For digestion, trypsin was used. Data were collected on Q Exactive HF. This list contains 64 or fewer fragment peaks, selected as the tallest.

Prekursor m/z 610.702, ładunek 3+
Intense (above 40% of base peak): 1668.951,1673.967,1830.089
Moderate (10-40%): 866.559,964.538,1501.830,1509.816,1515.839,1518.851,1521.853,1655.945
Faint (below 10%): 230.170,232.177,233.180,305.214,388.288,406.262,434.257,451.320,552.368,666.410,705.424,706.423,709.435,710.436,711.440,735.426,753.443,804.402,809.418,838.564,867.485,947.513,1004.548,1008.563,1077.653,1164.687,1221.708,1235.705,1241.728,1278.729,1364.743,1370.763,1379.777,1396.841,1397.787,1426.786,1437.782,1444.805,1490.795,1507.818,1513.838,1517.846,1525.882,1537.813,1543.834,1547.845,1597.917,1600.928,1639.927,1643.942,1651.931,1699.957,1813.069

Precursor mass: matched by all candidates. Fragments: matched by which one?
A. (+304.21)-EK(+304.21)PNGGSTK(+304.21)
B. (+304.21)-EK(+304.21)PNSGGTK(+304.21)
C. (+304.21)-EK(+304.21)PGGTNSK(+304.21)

Answer: B, (+304.21)-EK(+304.21)PNSGGTK(+304.21).

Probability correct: 99%
Peak annotations:
305.214: whole tag
406.262: a1
434.257: b1
451.320: y1
552.368: y2
666.410: y4
735.426: y5-H2O
753.443: y5
838.564: a2
866.559: b2
867.485: y6
947.513: y7-NH3
964.538: y7
1077.653: b4
1164.687: b5
1221.708: b6
1278.729: b7
1379.777: b8
1396.841: y8
1830.089: parent